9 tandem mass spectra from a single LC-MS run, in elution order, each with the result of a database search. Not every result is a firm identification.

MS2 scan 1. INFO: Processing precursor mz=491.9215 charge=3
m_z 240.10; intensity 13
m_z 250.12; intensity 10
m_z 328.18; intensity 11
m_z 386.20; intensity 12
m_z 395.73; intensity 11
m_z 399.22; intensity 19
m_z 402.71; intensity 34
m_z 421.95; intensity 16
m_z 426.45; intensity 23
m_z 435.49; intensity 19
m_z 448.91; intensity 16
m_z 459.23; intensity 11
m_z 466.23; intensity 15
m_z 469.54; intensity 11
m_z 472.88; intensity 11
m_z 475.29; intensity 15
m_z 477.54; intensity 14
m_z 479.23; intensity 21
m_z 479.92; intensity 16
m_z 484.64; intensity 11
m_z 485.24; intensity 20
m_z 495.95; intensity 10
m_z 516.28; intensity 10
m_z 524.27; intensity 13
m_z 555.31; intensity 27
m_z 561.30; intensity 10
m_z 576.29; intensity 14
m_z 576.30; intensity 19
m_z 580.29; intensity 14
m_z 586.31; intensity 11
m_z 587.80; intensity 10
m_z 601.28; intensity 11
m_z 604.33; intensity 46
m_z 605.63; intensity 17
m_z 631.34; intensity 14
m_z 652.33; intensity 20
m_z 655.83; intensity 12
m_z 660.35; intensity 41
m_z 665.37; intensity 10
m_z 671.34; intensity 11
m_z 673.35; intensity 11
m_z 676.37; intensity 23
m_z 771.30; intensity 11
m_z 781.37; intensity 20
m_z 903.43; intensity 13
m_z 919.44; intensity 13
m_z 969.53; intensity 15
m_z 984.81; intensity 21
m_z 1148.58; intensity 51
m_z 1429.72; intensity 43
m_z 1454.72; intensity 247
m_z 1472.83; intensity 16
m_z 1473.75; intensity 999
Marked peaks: parent (1473.75); y10 (1148.58); y5 (604.33); y7++ (402.71); b5 (555.31); b7-H2O (781.37); b6-H2O (652.33); y4 (475.29); y11++ (631.34); y8 (919.44); y9++ (524.27)
Best hit: (+26.02)-EGITKDEAEEAKK [35%]

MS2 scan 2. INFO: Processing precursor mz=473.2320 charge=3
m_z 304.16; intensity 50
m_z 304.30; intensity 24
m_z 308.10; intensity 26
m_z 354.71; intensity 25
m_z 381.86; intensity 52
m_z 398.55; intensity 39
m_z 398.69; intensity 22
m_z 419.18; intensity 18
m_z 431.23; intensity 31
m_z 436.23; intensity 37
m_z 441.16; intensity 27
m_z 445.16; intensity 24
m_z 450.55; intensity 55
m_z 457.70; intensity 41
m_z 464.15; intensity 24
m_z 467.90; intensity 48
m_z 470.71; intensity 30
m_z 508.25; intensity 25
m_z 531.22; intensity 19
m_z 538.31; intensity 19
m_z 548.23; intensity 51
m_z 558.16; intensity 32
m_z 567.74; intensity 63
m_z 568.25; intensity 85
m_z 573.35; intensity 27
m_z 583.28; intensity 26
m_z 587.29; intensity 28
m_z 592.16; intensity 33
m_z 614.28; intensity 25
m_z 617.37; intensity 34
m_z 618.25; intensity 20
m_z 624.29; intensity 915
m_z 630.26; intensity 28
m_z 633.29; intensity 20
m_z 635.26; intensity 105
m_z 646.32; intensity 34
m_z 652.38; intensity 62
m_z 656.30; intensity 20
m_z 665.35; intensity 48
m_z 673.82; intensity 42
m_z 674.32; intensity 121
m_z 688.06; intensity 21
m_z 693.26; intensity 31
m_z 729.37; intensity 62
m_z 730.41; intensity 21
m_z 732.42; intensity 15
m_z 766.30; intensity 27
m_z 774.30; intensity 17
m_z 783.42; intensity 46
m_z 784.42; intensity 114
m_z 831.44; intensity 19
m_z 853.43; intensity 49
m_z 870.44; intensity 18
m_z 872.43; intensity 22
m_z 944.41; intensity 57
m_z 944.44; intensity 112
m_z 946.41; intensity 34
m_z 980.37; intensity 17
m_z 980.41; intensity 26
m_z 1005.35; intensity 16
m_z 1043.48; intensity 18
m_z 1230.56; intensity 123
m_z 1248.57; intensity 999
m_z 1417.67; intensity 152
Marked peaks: y10++ (624.29); parent (1417.67); y5 (635.26); y9++ (567.74); b6 (652.38); y4 (548.23); y2 (304.16); b7 (783.42); y11++ (673.82); y6 (766.30); y3 (419.18); b8 (870.44)
Best hit: AVLRPDMSEDER [99%]
Precursor error: +5.2 ppm | Explained intensity: 35% | Residues the ladder does not order: R4-D6, E11-R12

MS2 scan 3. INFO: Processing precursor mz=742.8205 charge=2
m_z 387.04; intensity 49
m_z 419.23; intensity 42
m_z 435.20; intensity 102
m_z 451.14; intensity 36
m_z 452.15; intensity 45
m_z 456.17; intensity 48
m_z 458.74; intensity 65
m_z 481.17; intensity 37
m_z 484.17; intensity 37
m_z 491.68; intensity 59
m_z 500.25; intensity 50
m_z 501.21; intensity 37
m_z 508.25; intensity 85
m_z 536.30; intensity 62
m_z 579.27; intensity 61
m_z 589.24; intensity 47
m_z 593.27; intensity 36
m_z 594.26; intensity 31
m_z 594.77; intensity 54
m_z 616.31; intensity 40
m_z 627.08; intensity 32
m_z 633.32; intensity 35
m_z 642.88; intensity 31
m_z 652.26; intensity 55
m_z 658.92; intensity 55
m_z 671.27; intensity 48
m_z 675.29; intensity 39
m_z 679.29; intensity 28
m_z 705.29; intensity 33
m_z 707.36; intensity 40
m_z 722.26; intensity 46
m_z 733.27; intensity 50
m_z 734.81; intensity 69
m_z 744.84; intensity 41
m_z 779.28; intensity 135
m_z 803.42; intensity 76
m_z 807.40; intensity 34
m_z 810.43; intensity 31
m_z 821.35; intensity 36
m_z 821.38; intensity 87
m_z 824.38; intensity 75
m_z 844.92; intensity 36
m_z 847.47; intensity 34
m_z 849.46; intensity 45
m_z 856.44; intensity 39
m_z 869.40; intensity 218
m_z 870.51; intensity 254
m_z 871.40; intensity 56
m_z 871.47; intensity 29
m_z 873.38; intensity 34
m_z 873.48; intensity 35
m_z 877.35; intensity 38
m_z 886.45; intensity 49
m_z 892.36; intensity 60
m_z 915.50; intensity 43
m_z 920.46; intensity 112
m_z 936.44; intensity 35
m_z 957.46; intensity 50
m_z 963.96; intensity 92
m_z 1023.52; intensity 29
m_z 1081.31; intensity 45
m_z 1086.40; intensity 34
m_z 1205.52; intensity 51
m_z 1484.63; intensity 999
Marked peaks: parent (1484.63); b7 (779.28); y9 (920.46); y4 (435.20); y8 (821.38); b8 (892.36); y12-H2O++ (594.77); y6 (593.27); b4 (451.14)
Best hit: YN(+0.98)GN(+0.98)NVDLGTAC(+57.02)GK [60%]; or YN(+0.98)GNN(+0.98)VDLGTAC(+57.02)GK [10%]

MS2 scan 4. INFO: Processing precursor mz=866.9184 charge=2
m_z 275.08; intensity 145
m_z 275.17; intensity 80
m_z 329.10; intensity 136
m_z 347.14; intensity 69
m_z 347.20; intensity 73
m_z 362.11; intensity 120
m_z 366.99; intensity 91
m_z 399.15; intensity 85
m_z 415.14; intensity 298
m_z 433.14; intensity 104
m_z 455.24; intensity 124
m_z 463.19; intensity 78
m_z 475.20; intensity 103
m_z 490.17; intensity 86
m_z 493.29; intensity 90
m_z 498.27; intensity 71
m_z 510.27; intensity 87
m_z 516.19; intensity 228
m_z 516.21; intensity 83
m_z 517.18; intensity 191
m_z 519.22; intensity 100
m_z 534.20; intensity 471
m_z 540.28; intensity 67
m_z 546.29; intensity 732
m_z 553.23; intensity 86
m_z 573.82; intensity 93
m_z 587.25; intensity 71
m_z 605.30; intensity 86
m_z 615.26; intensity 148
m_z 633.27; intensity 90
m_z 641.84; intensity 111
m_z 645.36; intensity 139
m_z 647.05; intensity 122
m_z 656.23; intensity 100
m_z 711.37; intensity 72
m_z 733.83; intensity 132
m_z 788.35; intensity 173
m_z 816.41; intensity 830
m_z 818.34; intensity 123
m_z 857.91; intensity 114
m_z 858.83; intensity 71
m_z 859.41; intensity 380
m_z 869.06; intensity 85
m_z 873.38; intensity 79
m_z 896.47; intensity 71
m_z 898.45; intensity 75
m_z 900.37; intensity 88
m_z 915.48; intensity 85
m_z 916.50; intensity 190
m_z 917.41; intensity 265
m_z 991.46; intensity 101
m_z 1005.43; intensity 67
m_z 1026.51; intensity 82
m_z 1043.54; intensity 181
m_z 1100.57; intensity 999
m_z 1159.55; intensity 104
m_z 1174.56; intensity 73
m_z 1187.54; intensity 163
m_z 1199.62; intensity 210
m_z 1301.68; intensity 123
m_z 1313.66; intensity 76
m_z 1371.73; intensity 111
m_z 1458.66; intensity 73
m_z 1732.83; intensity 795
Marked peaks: y11 (1100.57); y8 (816.41); parent (1732.83); y5 (546.29); b5 (534.20); b4-H2O (415.14); b9 (917.41); b5-H2O (516.19); y12 (1199.62); y10 (1043.54); b12 (1187.54); b6-H2O (615.26); b2 (275.08); y6 (645.36); b8 (818.34); b3 (362.11); parent-H2O++ (857.91); y13-H2O++ (641.84); y14 (1371.73); b4 (433.14); a12 (1159.55); b6 (633.27); y9 (915.48); y10-NH3 (1026.51); y2 (275.17); y9-NH3 (898.45); b15 (1458.66)
Best hit: NC(+57.02)SATVGQVGNVGVN(+0.98)QK [95%]
Precursor error: +0.7 ppm | Explained intensity: 64% | Residues the ladder does not order: N1-C2, G10-N11, G13-N15, Q16-K17

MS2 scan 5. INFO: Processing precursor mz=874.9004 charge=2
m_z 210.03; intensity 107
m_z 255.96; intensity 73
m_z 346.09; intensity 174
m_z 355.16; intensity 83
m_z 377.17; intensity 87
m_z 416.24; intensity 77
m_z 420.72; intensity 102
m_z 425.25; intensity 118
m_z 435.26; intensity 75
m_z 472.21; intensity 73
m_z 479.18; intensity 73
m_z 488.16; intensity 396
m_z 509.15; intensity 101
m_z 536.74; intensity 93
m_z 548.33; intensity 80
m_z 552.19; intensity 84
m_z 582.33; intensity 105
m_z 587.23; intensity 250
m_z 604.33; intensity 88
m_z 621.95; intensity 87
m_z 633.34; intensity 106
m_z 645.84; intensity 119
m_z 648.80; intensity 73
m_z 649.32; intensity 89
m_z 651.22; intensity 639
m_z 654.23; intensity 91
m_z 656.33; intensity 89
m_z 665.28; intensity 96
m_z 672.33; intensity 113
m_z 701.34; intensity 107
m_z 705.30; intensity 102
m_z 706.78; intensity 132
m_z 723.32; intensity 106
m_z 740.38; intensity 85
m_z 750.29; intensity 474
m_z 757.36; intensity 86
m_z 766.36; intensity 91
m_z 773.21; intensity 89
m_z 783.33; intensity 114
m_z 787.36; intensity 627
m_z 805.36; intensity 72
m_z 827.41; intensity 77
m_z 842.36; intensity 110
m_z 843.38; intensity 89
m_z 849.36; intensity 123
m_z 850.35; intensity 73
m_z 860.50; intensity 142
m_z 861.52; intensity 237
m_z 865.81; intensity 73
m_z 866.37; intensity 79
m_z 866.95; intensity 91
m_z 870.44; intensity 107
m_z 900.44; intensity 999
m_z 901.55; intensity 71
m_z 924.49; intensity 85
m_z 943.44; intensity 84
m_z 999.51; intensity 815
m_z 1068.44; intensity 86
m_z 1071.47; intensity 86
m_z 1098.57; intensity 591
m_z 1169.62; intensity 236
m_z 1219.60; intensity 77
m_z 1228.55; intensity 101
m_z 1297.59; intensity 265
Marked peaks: y8 (900.44); y9 (999.51); b6 (651.22); y7 (787.36); y10 (1098.57); b7 (750.29); y11 (1169.62); int(DDN(+0.98)) (346.09); b8 (849.36); y6 (672.33); b4 (509.15)
Best hit: YDDN(+0.98)AAVVIDQEGNPK [85%]
Precursor error: -2.2 ppm | Explained intensity: 46% | Protein match: Large ribosomal subunit protein uL14c (rpl14, P56792) | Residues the ladder does not order: Y1-N4, Q11-K16

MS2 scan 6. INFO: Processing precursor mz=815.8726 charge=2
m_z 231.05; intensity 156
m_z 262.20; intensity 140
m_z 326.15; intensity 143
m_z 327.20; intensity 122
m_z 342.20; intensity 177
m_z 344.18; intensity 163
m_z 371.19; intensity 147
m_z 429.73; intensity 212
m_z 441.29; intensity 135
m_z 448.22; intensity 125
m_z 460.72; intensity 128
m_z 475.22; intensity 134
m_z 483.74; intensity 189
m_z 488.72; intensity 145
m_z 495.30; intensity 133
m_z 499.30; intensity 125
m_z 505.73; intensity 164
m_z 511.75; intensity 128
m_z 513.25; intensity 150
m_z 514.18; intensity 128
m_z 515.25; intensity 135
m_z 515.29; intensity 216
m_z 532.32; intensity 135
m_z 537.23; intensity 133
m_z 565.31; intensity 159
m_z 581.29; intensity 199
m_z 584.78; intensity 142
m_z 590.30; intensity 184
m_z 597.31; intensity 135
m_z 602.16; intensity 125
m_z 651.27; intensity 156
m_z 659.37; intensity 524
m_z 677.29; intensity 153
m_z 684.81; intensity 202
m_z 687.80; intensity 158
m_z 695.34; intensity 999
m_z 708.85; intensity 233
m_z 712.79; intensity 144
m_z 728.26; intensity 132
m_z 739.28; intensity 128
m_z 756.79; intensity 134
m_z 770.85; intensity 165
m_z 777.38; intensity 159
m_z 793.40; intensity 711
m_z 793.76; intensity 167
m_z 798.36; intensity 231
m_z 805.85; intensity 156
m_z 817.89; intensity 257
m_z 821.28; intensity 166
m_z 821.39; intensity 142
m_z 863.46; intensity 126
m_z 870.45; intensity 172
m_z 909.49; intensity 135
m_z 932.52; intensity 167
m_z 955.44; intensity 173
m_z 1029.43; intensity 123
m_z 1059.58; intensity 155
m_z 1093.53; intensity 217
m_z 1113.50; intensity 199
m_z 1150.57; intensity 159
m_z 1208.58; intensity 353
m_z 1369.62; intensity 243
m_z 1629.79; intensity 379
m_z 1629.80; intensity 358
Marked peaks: y7 (695.34); y12 (1208.58); y13++ (684.81); y8-NH3 (777.38)
Best hit: VYC(+57.02)N(+0.98)GELVMTTGGTK [50%]

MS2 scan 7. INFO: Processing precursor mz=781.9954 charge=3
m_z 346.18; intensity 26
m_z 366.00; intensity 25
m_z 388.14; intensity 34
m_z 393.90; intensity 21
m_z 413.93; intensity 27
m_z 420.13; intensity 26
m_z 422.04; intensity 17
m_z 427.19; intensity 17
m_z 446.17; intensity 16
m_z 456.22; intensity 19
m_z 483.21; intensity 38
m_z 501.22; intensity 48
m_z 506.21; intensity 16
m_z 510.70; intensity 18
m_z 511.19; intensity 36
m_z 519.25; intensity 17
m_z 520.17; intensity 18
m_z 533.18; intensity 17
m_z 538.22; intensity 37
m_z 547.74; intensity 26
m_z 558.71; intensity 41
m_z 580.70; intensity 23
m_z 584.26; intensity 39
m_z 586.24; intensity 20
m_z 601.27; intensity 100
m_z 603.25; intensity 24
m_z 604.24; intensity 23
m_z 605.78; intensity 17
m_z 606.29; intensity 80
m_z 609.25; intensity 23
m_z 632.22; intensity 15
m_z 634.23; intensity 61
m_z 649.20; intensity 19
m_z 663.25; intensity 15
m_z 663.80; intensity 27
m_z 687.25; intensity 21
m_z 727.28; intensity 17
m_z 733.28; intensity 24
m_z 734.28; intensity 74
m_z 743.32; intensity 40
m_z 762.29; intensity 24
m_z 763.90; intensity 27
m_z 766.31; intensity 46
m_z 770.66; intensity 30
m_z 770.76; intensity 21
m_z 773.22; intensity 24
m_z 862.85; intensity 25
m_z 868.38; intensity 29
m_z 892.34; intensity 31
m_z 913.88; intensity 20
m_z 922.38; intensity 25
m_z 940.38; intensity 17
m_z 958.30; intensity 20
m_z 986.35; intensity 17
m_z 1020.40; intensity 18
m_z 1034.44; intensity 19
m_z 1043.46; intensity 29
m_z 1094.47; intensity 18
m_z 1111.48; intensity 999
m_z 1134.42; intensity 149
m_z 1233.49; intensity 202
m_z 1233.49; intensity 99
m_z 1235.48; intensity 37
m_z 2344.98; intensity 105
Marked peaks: y9 (1111.48); b9 (1134.42); b10 (1233.49); y5 (606.29); b4 (501.22); y6 (766.31); b5-H2O (584.26); b4-H2O (483.21); b3 (388.14); y17++ (1043.46); int(PFT) (346.18); y14-H2O++ (862.85); y15++ (922.38); b6 (762.29); y15-NH3++ (913.88); y17-H2O++ (1034.44); b8 (1020.40); y9-NH3 (1094.47); int(TC(+57.02)EE) (520.17); y4 (519.25); y10++ (605.78); int(PFTC(+57.02)) (506.21)
Best hit: EEEITC(+57.02)EENVPFTC(+57.02)SQTDR [99%]
Precursor error: +0.5 ppm | Explained intensity: 56% | Residues the ladder does not order: T5-C6, P11-T13, Q16-R19

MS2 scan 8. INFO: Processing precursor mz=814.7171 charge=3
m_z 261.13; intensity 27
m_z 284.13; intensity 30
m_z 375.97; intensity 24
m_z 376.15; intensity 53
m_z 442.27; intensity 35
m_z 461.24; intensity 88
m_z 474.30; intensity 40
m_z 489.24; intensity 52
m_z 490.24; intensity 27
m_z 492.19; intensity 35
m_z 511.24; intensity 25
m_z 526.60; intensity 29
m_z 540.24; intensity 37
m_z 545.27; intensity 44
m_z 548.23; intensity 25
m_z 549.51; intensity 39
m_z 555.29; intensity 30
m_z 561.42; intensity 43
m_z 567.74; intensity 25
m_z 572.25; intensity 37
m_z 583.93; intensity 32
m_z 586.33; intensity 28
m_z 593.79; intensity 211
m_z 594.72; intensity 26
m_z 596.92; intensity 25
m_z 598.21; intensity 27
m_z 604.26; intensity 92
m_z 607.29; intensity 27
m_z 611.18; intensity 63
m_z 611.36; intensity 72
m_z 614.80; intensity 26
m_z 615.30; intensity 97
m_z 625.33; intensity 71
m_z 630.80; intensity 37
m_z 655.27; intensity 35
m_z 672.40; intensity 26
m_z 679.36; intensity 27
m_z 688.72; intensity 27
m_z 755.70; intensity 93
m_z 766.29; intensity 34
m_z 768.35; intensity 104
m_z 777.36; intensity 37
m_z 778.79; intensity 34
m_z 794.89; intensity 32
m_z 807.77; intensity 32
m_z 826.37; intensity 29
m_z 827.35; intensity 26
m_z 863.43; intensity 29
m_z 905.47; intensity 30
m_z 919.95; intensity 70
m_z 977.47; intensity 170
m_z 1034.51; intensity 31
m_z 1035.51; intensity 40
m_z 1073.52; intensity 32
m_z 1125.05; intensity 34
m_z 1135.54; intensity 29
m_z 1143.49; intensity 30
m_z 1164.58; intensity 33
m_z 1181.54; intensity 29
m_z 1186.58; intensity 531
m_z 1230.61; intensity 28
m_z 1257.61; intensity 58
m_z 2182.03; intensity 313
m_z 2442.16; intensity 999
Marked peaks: parent (2442.16); y10 (1186.58); y19 (2182.03); y10++ (593.79); y17++ (977.47); b5 (604.26); y5 (611.36); y16++ (919.95); b3 (376.15); y9++ (545.27); y4 (474.30); b10++ (572.25); b10 (1143.49); b2 (261.13)
Best hit: LM(+15.99)DIDSEH(+15.99)LGIPDAEYHSIVR [35%]

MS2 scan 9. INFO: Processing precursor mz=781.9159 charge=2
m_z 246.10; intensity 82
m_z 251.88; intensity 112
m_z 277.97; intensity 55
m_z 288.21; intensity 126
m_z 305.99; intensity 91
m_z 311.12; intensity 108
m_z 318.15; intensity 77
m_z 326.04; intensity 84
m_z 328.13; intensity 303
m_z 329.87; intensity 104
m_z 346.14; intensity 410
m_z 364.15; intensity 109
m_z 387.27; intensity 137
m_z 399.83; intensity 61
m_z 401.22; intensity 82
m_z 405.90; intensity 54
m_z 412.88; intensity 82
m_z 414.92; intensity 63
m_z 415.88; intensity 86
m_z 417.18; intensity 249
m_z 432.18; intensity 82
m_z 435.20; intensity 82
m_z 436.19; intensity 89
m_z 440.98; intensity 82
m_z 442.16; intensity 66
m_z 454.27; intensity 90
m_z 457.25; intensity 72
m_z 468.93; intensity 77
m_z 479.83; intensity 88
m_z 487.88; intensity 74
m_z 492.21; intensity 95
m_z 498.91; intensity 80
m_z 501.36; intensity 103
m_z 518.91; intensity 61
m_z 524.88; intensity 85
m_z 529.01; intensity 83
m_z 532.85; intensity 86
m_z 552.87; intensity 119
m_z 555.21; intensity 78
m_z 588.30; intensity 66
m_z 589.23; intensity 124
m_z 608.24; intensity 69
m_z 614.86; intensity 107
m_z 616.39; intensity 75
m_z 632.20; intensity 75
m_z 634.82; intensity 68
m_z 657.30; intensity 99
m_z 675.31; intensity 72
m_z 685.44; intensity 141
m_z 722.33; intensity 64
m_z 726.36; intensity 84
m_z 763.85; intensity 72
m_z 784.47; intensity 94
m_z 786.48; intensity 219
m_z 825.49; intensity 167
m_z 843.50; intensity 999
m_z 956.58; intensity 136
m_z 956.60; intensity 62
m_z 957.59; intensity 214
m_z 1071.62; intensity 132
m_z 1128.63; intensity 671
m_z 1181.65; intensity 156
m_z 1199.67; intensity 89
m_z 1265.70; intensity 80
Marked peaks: y8 (843.50); y11 (1128.63); b3-H2O (346.14); b4-H2O (417.18); y7 (786.48); y8-H2O (825.49); y12-H2O (1181.65); y6 (685.44); y3 (387.27); y9 (956.58); y10 (1071.62); y2 (288.21); b6-H2O (589.23); b3 (364.15); b5 (492.21); y12 (1199.67); b4 (435.20)
Best hit: (+27.99)-FSTAGDIGTANIVLR [85%]
Precursor error: +4.6 ppm | Explained intensity: 49% | Residues the ladder does not order: F1-T3, A10-I12, L14-R15

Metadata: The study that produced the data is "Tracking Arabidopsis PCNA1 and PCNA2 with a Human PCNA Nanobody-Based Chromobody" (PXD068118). The origin of the sample is Arabidopsis thaliana. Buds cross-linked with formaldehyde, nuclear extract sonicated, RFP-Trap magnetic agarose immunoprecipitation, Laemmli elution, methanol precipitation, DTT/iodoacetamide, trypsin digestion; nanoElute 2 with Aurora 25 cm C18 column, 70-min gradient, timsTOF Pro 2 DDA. Sample details: material: flower buds; genotype: pPCNA1-PCNA1-TagRFP expressing; treatment: pull-down with RFP-Trap; extract: formaldehyde cross-linked RFP-Trap immunoprecipitate. Protein digestion was performed with trypsin. Instrument of acquisition: timsTOF Pro 2.